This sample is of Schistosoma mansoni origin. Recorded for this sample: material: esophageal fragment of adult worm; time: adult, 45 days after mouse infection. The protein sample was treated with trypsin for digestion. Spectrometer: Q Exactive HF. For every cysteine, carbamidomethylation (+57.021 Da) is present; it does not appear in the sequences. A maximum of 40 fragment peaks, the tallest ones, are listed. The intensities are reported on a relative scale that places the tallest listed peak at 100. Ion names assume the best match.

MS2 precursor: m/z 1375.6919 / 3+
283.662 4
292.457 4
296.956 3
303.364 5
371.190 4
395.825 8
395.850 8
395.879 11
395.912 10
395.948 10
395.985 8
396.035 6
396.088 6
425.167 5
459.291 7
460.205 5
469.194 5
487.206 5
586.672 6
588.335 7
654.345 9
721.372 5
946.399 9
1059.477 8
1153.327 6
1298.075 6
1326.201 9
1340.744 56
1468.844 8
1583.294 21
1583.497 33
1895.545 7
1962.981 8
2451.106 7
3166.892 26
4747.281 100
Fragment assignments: 459.29 is y4, 588.34 is y5 +E, 1340.74 is y12, 1468.84 is y13 +K, 460.21 is b4, 946.40 is b8, 1059.48 is b9 +I, 371.19 is QEL internal, 487.21 is ELDE internal, 654.35 is PTLNLD internal
Best hit: TTQELDEEIGETEPTLNLDDNTVVKPLTDVQVEALQK
Confidence: tentative